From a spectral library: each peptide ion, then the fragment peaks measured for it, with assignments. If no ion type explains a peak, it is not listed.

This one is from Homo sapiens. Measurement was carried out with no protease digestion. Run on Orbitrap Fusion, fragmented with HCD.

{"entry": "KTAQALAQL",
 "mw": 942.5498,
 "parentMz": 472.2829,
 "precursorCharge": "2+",
 "mzs": [84.044,84.081,86.096,101.071,132.102,242.150,243.134,260.160,271.140,301.188,307.188,313.187,314.171,331.198,342.706,372.188,384.225,406.735,412.220,429.246,463.282,463.772,500.283,585.372,596.343,613.367,666.393,684.404,812.462],
 "intensities": [43,44,100,39,67,31,34,23,13,7,10,9,21,19,18,9,11,38,7,14,18,19,49,7,7,86,6,63,62],
 "label": ["imm Q-NH3","imm K-NH3","imm L/I","imm Q","y1","y2-H2O","y2-NH3","y2","AQA internal","b3","b6++","y3-H2O","y3-NH3","y3","b7++","TAQA internal","AQAL internal","b8++","b4-NH3","b4","parent-H2O++","parent-NH3++","b5","a6","b6-NH3","b6","b7-H2O","b7","b8"]}
Reliability: 0.99

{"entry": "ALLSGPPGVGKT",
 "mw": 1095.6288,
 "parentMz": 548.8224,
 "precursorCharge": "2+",
 "mzs": [84.081,86.096,127.087,155.082,157.134,185.129,186.124,201.123,298.213,305.182,311.172,385.245,408.225,439.266,456.760,536.319,539.818,558.323,655.376,712.397,792.458,799.428,912.510],
 "intensities": [13,100,9,11,59,53,14,9,14,15,7,10,7,7,23,9,12,17,49,35,8,73,41],
 "label": ["imm K-NH3","imm L/I","GP-CO internal","GP internal","a2","b2","GK internal","LS internal","b3","y3","PGVG internal","b4","PPGVG internal","PGVGK internal","y10++","PPGVGK internal","parent-H2O++","y6","y7","y8","b9","y9","y10"]}
Reliability: 0.99